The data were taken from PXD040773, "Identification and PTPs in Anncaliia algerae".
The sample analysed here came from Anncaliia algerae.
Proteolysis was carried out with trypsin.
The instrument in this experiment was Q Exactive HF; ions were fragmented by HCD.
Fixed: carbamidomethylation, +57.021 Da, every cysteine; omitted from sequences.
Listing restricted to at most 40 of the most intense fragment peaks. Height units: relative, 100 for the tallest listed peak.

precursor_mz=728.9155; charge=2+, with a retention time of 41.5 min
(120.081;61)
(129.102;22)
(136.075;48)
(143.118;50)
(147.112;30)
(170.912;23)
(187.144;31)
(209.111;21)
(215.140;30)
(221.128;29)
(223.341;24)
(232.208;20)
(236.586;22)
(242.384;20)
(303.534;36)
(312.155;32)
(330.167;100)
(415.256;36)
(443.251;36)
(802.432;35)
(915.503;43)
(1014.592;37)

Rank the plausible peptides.
1. LTDIVIDALENIK (99%)

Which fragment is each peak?
  330.167 b3
  1014.592 y9
  443.251 b4
  415.256 a4
  802.432 y7
  312.155 b3-H2O
  187.144 a2
  215.140 b2
  147.112 y1
  129.102 y1-H2O

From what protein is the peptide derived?
T-complex protein 1, zeta subunit (H312_01497, A0A059F1E3), residues 162 to 174.